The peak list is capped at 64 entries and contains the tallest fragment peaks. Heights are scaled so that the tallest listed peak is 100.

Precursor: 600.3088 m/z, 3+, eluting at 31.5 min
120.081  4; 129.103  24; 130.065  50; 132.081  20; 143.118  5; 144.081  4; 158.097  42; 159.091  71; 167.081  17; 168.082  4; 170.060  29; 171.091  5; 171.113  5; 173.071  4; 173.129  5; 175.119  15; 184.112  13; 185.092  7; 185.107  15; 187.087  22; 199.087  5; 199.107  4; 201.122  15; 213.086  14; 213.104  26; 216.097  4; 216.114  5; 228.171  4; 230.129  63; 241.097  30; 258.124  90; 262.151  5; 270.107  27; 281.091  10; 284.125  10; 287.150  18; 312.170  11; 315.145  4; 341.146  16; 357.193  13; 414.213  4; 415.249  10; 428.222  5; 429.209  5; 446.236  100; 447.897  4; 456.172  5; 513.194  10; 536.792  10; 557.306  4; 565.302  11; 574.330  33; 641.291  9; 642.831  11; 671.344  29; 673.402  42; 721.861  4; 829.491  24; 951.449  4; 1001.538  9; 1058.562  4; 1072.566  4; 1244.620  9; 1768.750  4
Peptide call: WAVTPDAGD[Carbamidomethyl]GVVKPSSR, tentative or WAVTPD[Carbamidomethyl]AGDGVVKPSSR, doubtful
Positional isomers that this scan does not fully resolve.
Observed mass: 1797.905 Da
Fragment assignments for the leading candidate:
120.081  4 "?"; 129.103  24 "?"; 130.065  50 "?"; 132.081  20 "?"; 143.118  5 "internal-AV-28"; 144.081  4 "?"; 158.097  42 "?"; 159.091  71 "immonium W"; 167.081  17 "internal-PS-18"; 168.082  4 "?"; 170.060  29 "?"; 171.091  5 "?"; 171.113  5 "internal-AV"; 173.071  4 "?"; 173.129  5 "internal-VT-28"; 175.119  15 "y(1)"; 184.112  13 "?"; 185.092  7 "internal-PS"; 185.107  15 "?"; 187.087  22 "?"; 199.087  5 "?"; 199.107  4 "internal-TP"; 201.122  15 "internal-VT"; 213.086  14 "internal-PD"; 213.104  26 "?"; 216.097  4 "?"; 216.114  5 "?"; 228.171  4 "internal-VK"; 230.129  63 "a(2)"; 241.097  30 "?"; 258.124  90 "b(2)"; 262.151  5 "y(2)"; 270.107  27 "?"; 281.091  10 "?"; 284.125  10 "internal-PDA"; 287.150  18 "?"; 312.170  11 "?"; 315.145  4 "?"; 341.146  16 "internal-PDAG"; 357.193  13 "b(3)"; 414.213  4 "?"; 415.249  10 "y(8)(2+)"; 428.222  5 "y(4)-18"; 429.209  5 "y(4)-17"; 446.236  100 "y(4)"; 447.897  4 "?"; 456.172  5 "?"; 513.194  10 "internal-PDAGD[Carbamidomethyl]"; 536.792  10 "?"; 557.306  4 "y(5)-17"; 565.302  11 "y(11)(2+)"; 574.330  33 "y(5)"; 641.291  9 "?"; 642.831  11 "?"; 671.344  29 "y(13)(2+)"; 673.402  42 "y(6)"; 721.861  4 "y(14)(2+)"; 829.491  24 "y(8)"; 951.449  4 "?"; 1001.538  9 "y(9)"; 1058.562  4 "y(10)"; 1072.566  4 "?"; 1244.620  9 "y(12)"; 1768.750  4 "?"

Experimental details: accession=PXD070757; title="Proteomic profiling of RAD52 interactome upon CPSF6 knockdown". The specimen is from Homo sapiens. The study maps proteins that co-purify with FLAG-tagged RAD52 in HEK293T cells and asks how the interactome changes when CPSF6 is depleted by shRNA. RAD52-FLAG pulldowns from CPSF6-knockdown and control-shRNA cells are compared, with an empty-vector FLAG pulldown as background control. Recorded for this sample: strain: HEK293T; material: cells; genotype: control shRNA; treatment: RAD52-FLAG bait; extract: anti-FLAG immunoprecipitation. Protease for the digest: trypsin. Measured on Q Exactive (HCD).